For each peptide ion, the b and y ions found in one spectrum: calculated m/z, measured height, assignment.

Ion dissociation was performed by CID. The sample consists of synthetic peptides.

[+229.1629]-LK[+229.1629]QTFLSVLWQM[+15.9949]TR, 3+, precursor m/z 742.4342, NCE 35
[343.25,25] [b1]
[414.79,12] [b3++]
[465.31,38] [b4++]
[538.85,62] [b5++]
[551.26,12] [y4]
[595.39,62] [b6++]
[638.91,100] [b7++]
[688.44,88] [b8++]
[700.51,12] [b2]
[737.34,12] [y5]
[850.42,25] [y6]
[902.05,12] [b11++]
[1036.52,50] [y8]

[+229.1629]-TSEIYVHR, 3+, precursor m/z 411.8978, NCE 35
[156.59,6] [y2++]
[175.12,31] [y1]
[206.13,9] [y3++]
[287.66,55] [y4++]
[312.18,55] [y2]
[331.22,5] [b1]
[344.20,29] [y5++]
[418.25,4] [b2]
[530.29,9] [b7++]
[547.29,100] [b3]
[574.31,88] [y4]
[660.38,80] [b4]
[687.39,4] [y5]
[823.44,15] [b5]
[922.51,4] [b6]

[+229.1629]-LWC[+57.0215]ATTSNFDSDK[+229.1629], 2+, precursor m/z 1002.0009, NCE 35
[343.25,29] [b1]
[376.28,97] [y1]
[477.74,2] [y6++]
[491.30,7] [y2]
[529.33,30] [b2]
[571.78,1] [y8++]
[578.33,100] [y3]
[689.36,32] [b3]
[693.36,19] [y4]
[737.84,1] [y11++]
[760.40,35] [b4]
[830.88,2] [y12++]
[840.43,21] [y5]
[861.45,35] [b5]
[954.47,48] [y6]
[962.50,34] [b6]
[1041.51,31] [y7]
[1049.53,10] [b7]
[1142.55,37] [y8]
[1163.57,17] [b8]
[1243.60,33] [y9]
[1310.64,12] [b9]
[1314.64,33] [y10]
[1425.67,96] [b10]
[1474.67,33] [y11]
[1512.70,5] [b11]
[1627.73,75] [b12]
[1660.75,39] [y12]

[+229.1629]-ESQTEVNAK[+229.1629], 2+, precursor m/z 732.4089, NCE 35
[359.21,41] [b1]
[376.28,46] [y1]
[446.24,16] [b2]
[447.31,51] [y2]
[553.31,1] [y8++]
[561.36,71] [y3]
[574.30,39] [b3]
[660.42,96] [y4]
[675.35,33] [b4]
[789.47,32] [y5]
[804.39,100] [b5]
[890.51,55] [y6]
[903.46,46] [b6]
[1017.51,42] [b7]
[1018.57,39] [y7]
[1088.54,42] [b8]
[1105.61,83] [y8]

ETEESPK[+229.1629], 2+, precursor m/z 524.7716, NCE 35
[345.21,1] [y4++]
[360.14,3] [b3]
[376.28,5] [y1]
[409.73,4] [y5++]
[460.25,1] [y6++]
[473.33,100] [y2]
[489.18,7] [b4]
[560.36,27] [y3]
[576.21,17] [b5]
[689.40,7] [y4]
[818.45,3] [y5]